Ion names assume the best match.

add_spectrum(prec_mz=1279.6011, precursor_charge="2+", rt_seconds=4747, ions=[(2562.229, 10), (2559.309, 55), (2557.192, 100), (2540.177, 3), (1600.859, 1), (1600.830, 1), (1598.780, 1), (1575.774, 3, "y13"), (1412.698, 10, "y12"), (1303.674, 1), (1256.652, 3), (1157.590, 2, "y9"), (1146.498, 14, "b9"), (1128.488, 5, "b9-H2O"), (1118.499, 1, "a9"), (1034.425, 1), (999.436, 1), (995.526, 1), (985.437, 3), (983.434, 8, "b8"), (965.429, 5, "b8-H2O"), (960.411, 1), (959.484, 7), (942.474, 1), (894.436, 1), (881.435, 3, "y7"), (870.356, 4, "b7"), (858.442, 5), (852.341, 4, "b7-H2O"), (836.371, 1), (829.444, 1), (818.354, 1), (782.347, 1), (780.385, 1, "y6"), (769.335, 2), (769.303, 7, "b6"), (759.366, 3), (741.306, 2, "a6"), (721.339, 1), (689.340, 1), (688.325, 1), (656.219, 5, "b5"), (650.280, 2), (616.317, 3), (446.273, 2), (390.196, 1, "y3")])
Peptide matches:
* FDDDYITLYPSAYLTYNLNEK (0.90)
Mods: none | Calculated monoisotopic mass: 2557.1901 Da | Error: -0.9 ppm | Backbone bonds with an ion: 9 of 20 | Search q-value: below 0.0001 | Order taken from the database: F1-Y5, P10-A12, Y13-L14, Y16-L18, N19-K21

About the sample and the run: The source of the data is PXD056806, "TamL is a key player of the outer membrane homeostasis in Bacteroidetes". This sample is of Flavobacterium johnsoniae origin. Sample conditions: medium: CYE medium. Proteins were digested with trypsin. Source instrument: timsTOF Pro.